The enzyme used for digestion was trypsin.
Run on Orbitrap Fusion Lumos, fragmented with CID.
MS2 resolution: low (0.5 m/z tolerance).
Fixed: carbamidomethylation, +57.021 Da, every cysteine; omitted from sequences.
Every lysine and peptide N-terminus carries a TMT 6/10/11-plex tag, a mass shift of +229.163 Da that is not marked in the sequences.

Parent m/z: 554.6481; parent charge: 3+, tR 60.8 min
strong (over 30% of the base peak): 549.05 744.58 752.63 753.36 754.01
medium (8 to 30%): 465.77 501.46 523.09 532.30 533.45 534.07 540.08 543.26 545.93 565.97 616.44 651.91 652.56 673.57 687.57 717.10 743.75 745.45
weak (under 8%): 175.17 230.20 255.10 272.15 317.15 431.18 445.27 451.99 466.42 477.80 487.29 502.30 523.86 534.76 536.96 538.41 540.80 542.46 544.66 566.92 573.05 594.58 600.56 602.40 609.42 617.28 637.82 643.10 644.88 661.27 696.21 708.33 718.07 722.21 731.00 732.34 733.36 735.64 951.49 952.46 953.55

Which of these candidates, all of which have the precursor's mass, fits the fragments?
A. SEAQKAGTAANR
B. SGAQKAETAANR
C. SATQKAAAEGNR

Option: B; peptide: SGAQKAETAANR. How many b and y ions does each candidate match? 14 for A, 18 for B and 10 for C.

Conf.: 0.99
Assignments: y1 = 175.17, y2-NH3 = 272.15, b1 = 317.15, y4 = 431.18, b3 = 445.27, b5^2 = 465.77, b6^2 = 501.46, y5 = 532.30, prec-H2O^3 = 549.05, b7^2 = 565.97, y9^2 = 609.42, b8^2 = 616.44, y10^2 = 644.88, b9^2 = 651.91, y6 = 661.27, y11^2 = 673.57, b10^2 = 687.57, y7 = 732.34, b11^2 = 744.58